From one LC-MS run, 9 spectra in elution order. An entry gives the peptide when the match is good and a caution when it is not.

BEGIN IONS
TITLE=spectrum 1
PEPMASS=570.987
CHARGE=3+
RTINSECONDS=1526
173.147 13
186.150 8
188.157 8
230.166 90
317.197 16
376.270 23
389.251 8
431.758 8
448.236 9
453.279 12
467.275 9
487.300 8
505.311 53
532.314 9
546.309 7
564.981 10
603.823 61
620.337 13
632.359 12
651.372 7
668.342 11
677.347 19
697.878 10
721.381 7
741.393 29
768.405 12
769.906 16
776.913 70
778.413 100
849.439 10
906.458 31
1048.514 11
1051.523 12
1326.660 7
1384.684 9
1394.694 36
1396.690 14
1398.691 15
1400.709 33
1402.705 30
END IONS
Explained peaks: {"intact tag": 230.166, "b1": 317.197, "y1": 376.270, "b4(2+)": 431.758, "b2": 448.236, "b5(2+)": 467.275, "y2-18": 487.300, "y2": 505.311, "b7(2+)": 546.309, "precursor-18(3+)": 564.981, "b8(2+)": 603.823, "y3": 620.337, "y8(2+)": 632.359, "b9(2+)": 668.342, "y9(2+)": 697.878, "y4": 721.381, "y6": 849.439, "y7": 906.458}
Interpretation: (tmt)-SMK(tmt)GAGTDEK(tmt), 0.99

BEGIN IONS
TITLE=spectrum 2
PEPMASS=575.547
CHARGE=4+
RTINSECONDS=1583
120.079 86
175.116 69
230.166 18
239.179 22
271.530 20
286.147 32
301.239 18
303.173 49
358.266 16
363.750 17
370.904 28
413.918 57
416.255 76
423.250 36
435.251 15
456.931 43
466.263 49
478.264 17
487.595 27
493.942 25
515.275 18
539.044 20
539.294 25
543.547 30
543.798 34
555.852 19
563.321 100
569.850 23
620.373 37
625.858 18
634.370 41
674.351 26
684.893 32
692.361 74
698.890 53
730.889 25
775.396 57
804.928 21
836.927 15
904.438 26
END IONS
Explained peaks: {"imm F": 120.079, "y1": 175.116, "intact tag": 230.166, "y2-17": 286.147, "y2": 303.173, "b2-17(2+)": 363.750, "y3": 416.255, "b8(3+)": 487.595, "y4": 563.321, "y5-18": 674.351, "y5": 692.361, "b8(2+)": 730.889, "y6-64": 775.396, "y7-64": 904.438}
Interpretation: (tmt)-RK(tmt)PM(ox)SQEEM(ox)EFIQR, 0.90

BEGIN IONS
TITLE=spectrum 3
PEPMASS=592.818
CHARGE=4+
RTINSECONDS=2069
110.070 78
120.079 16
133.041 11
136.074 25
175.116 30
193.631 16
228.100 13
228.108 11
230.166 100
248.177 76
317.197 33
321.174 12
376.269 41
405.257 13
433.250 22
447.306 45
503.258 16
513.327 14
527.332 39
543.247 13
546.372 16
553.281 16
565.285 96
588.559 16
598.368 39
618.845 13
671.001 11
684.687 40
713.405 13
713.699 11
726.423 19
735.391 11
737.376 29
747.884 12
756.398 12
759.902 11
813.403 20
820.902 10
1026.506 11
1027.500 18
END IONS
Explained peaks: {"imm H": 110.070, "intact tag": 230.166, "b1": 317.197, "y1": 376.269, "y2": 447.306, "b3": 527.332, "y3": 546.372, "precursor-17(4+)": 588.559, "b4": 598.368, "y8-17(2+)": 618.845, "y15(3+)": 684.687, "b5": 726.423, "y10-17(2+)": 747.884, "y10(2+)": 756.398, "y11-17(2+)": 813.403}
Interpretation: (tmt)-SPLAQMEEERREHVAK(tmt), 0.99

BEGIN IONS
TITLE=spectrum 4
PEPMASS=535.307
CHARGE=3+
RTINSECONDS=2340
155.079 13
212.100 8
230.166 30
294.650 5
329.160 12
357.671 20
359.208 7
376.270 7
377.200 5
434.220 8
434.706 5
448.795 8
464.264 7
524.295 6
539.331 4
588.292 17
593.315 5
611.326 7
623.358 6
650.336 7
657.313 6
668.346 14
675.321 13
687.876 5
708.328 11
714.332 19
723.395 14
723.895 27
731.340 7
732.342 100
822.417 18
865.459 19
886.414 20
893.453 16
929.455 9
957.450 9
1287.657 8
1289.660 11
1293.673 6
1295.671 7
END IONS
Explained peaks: {"intact tag": 230.166, "b1": 359.208, "y1": 376.270, "y3(2+)": 448.795, "b5-18(2+)": 524.295, "y2": 539.331, "y6(2+)": 623.358, "b4": 708.328}
Interpretation: (tmt)-EFSDK(tmt)YK(tmt), 0.90

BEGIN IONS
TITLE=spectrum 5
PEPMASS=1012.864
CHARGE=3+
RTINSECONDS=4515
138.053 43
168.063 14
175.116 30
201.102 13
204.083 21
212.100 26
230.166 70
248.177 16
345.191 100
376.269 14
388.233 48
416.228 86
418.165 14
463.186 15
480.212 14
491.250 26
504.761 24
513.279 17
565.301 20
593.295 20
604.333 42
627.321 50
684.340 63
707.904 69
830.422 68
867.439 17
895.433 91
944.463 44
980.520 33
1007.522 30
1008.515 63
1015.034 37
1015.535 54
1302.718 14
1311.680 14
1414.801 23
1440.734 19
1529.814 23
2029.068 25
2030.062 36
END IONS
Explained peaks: {"y1": 175.116, "int PN": 212.100, "intact tag": 230.166, "b1": 345.191, "a2": 388.233, "b2": 416.228, "int PNGPN": 480.212, "y4": 491.250, "b3": 513.279, "int PNGPNL": 593.295, "y5": 604.333, "b4": 627.321, "b5": 684.340, "y10(2+)": 707.904, "y7": 830.422, "a7": 867.439, "b7": 895.433, "y8": 944.463, "a8": 980.520, "b8": 1008.515, "y16(2+)": 1015.034, "y16(2+) 13C": 1015.535, "y10": 1414.801, "y11": 1529.814, "y16": 2029.068, "y16 13C": 2030.062}
Interpretation: (tmt)-DAPNGPNLPMATVDIK(tmt)NPEITTNR, 0.99

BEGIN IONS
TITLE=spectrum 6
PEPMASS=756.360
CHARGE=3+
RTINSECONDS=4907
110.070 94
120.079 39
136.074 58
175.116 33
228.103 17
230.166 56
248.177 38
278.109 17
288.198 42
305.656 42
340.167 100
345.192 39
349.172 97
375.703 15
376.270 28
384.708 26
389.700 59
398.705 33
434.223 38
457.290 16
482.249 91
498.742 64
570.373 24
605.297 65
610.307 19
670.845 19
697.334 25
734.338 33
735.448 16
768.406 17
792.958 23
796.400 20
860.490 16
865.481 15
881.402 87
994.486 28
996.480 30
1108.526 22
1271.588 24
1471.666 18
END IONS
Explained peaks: -
Interpretation: unknown

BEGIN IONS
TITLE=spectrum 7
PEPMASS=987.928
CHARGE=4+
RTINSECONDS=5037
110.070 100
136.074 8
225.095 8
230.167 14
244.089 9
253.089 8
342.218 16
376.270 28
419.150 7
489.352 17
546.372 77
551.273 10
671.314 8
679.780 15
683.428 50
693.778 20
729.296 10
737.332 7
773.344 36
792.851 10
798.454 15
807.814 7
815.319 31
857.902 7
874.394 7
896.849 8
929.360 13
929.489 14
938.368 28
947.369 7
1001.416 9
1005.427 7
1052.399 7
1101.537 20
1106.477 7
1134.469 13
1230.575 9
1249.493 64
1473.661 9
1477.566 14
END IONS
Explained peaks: {"imm H": 110.070, "imm Y": 136.074, "int DH-28": 225.095, "intact tag": 230.167, "int QD": 244.089, "int DH": 253.089, "y4(2+)": 342.218, "y1": 376.270, "y2": 489.352, "y3": 546.372, "y8(2+)": 551.273, "y10-17(2+)": 671.314, "y4": 683.428, "y11(2+)": 737.332, "int PRQEFD": 773.344, "y12-17(2+)": 792.851, "y5": 798.454, "b13(2+)": 807.814, "y13(2+)": 857.902, "b16(2+)": 929.360, "y6": 929.489, "b8": 1001.416, "b18-18(2+)": 1052.399, "y8": 1101.537, "y9": 1230.575, "y11": 1473.661, "b12": 1477.566}
Interpretation: (ac)-ADPRQEFDTMEDHAGDYTLLQDQEGDMDHGLK(tmt), 0.90

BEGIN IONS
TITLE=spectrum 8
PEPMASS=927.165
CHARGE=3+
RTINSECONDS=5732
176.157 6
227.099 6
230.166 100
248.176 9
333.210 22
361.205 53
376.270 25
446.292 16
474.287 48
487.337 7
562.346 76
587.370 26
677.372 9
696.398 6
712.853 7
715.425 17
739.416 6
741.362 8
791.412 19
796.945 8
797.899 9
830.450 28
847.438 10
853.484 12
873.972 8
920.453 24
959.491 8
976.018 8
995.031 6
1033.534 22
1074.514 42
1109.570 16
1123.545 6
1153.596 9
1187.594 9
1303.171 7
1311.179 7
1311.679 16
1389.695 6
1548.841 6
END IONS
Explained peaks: {"intact tag": 230.166, "a1": 333.210, "b1": 361.205, "y1": 376.270, "a2": 446.292, "b2": 474.287, "y2": 562.346, "b3": 587.370, "y3": 677.372, "b4": 715.425, "y4": 791.412, "y9(2+)": 796.945, "b5": 830.450, "y10(2+)": 853.484, "b11(2+)": 873.972, "y5": 920.453, "b6": 959.491, "b13(2+)": 995.031, "y6": 1033.534, "b7": 1074.514, "b15(2+)": 1109.570, "y15(2+)": 1153.596, "b8": 1187.594, "b10": 1389.695}
Interpretation: (tmt)-MILQDEDITTK(tmt)IENDWK(tmt), 0.99

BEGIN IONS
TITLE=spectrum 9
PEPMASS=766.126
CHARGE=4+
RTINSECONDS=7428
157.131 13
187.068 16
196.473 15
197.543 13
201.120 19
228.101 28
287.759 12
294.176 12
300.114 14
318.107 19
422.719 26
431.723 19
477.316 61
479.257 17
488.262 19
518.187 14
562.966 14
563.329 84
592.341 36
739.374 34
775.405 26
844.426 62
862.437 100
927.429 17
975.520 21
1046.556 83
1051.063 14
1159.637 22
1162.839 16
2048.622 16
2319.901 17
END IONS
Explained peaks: {"int GE": 187.068, "int SL": 201.120, "int PDS": 300.114, "int EMG": 318.107, "y2": 477.316, "b3": 563.329, "y3": 592.341, "y4": 739.374, "b5": 775.405, "b6-18": 844.426, "b6": 862.437, "y6": 927.429, "b7": 975.520, "b8": 1046.556, "b9": 1159.637}
Interpretation: (tmt)-YGLPDSLAILSEMGEVTEGMM(ox)DTK(tmt), 0.85

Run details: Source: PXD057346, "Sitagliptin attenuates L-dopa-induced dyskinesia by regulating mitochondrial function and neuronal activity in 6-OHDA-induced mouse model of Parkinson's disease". Origin (species): Mus musculus. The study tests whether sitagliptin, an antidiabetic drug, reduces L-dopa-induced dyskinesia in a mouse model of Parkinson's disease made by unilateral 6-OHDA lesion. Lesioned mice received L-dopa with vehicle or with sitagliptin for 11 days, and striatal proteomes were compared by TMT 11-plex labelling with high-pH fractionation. Experimental condition: run type: fraction series; material: striatum; mixed conditions: vehicle + L-dopa and sitagliptin + L-dopa; fraction: fraction 01. Protein digestion was performed with trypsin. The measurements used Orbitrap Exploris 240 as the mass spectrometer and HCD for fragmentation.